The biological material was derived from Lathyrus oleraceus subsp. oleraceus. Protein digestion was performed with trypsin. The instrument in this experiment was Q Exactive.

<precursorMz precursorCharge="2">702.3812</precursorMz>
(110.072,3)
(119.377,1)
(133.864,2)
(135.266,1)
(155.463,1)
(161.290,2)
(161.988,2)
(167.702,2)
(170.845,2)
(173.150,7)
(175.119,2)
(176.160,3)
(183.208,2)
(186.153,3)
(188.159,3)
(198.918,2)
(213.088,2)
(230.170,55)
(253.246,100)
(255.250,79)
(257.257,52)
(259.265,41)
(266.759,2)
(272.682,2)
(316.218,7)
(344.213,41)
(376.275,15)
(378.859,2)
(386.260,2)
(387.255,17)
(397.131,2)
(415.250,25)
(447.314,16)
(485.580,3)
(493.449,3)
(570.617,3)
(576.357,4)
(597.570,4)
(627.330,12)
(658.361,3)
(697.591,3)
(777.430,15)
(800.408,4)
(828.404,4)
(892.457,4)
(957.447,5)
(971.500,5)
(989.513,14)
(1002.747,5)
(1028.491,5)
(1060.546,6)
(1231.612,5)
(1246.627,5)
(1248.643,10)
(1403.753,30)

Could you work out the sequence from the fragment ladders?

In neutral form, the 2+ precursor at m/z 702.3812 has a mass of 1402.748 Da.

Take water plus a proton (19.018) as the start and read the y series from the C-terminus:
y1 376.275: +357.257 = K(+229.16)
y2 447.314: +71.039 = A
y3 576.357: +129.043 = E
y5 777.430: +201.073 = a gap that could be N + S
y6 892.457: +115.027 = D
y7 989.513: +97.056 = P
y8 1060.546: +71.033 = A
Remainder from the last y ion to MH+: 343.21 = N with the terminal +229.16

In the b series, reading runs from the N-terminus and begins at a proton (1.007):
b1 344.213: +343.206 = N with the terminal +229.16
b2 415.250: +71.037 = A
b4 627.330: +212.080 = a gap that could be D + P
b6 828.404: +201.074 = a gap that could be N + S
b7 957.447: +129.043 = E
b8 1028.491: +71.044 = A
Step from the last b ion to MH+ less water: 357.25 = K(+229.16)

So far the sequence reads [TMT6plex]-NAPD[201.074 Da]EAK[TMT6plex], with masses in place of the unread parts.

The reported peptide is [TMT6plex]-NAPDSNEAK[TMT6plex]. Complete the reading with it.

201.074: SN, 201.075 by calculation
Its calculated mass is 1402.746 Da, and the precursor gives 1402.748.

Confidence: high
Fragment annotation: 230.17 -> whole tag, 344.21 -> b1, 1403.75 -> p, 415.25 -> b2, 387.26 -> a2, 447.31 -> y2, 777.43 -> y5, 376.28 -> y1, 989.51 -> y7, 627.33 -> b4, 316.22 -> a1, 1060.55 -> y8, 1028.49 -> b8, 971.50 -> y7-H2O, 957.45 -> b7, 576.36 -> y3, 800.41 -> a6, 892.46 -> y6, 828.40 -> b6